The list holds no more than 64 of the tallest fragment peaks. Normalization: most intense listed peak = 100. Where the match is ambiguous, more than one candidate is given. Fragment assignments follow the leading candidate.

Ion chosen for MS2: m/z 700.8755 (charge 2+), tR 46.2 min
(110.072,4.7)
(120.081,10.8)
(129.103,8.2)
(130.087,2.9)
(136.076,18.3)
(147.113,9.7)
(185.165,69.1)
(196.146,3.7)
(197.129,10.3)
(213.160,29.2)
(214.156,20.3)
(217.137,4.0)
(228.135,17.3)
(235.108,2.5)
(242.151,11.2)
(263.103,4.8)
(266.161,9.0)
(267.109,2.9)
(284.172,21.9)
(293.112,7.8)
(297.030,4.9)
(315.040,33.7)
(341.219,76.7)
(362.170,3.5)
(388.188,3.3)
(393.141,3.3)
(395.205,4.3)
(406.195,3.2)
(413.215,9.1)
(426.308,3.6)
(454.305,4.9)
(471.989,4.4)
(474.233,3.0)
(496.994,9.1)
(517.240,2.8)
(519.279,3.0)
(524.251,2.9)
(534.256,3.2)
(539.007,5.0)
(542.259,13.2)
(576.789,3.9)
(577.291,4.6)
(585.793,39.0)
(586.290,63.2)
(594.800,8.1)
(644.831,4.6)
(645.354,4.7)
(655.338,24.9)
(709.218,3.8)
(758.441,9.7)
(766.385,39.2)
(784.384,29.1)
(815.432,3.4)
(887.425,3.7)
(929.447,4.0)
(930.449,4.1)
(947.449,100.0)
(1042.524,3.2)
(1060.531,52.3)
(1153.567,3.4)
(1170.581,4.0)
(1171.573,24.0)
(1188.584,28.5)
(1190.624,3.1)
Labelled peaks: y1 +K = 147.113 | y2 +H = 284.172 | y3 +Q[+0.9840] = 413.215 | y4 +E = 542.259 | y5 +I = 655.338 | y6 +E = 784.384 | y7 +Y = 947.449 | y7 2+ = 474.233 | y8 +I = 1060.531 | y9 +Q = 1188.584 | y9 2+ = 594.800 | b2 +LV = 213.160 | b3 +Q = 341.219 | b4 +I = 454.305 | y1-H2O = 129.103 | y1-NH3 = 130.087 | y2-H2O = 266.161 | y3-H2O = 395.205 | y4-H2O = 524.251 | y7-H2O = 929.447 | y8-H2O = 1042.524 | y9-H2O = 1170.581 | y9-NH3 = 1171.573 | y9-H2O 2+ = 585.793 | y9-NH3 2+ = 586.290 | a2 = 185.165 | a4 = 426.308 | internal-QI-CO = 214.156 | internal-VQ = 228.135 | internal-QI = 242.151 | internal-Q[+0.9840]H = 267.109 | internal-YE = 293.112 | internal-IYE-H2O = 388.188 | internal-IYE = 406.195 | internal-IYEI = 519.279 | internal-QIYE = 534.256 | imm. H = 110.072 | imm. Y = 136.076 | y7-H2O isotope = 930.449
Proposed peptides:
1. LVQIYEIEQ[+0.9840]HK (99%)
Modified residues: deamidation on Q9; Formula: C64H101N15O20; Calculated monoisotopic mass: 1399.7347 Da; Precursor mass error: +1.2 ppm; Intensity explained: 80%; Source protein: 5'-AMP-activated protein kinase subunit gamma-3 (PRKAG3, Q9UGI9); Residues: 258-268; Species: Homo sapiens; Neutral mass: 1399.736 Da

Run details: The biological material was derived from Homo sapiens. Peptide fragmentation: HCD.